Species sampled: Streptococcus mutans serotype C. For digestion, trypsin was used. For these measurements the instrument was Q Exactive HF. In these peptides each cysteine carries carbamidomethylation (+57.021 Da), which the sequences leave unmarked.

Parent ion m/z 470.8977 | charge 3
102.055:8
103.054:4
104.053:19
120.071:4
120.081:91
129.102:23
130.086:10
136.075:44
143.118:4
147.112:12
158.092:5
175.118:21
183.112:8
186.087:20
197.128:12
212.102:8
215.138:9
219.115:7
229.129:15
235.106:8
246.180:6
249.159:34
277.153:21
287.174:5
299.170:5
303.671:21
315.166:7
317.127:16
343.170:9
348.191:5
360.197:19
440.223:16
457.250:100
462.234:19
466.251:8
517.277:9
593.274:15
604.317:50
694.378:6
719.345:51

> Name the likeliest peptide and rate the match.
{"YIANMVDFPNAR": "firm, 99%"}

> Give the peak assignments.
175.118 (y1); 360.197 (y3); 457.250 (y4); 229.129 (y4^2); 604.317 (y5); 719.345 (y6); 277.153 (b2); 348.191 (b3); 462.234 (b4); 593.274 (b5); 158.092 (y1-NH3); 343.170 (y3-NH3); 440.223 (y4-NH3); 249.159 (a2); 186.087 (int AN); 212.102 (int PN); 299.170 (int IAN); 317.127 (int ANM); 104.053 (M immonium); 120.081 (F immonium); 136.075 (Y immonium)

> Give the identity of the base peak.
The identity of the m/z 457.250 peak is y4: the last 4 residues (PNAR), charge 1+.

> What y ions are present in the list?
y1, y3, y4, y5 and y6.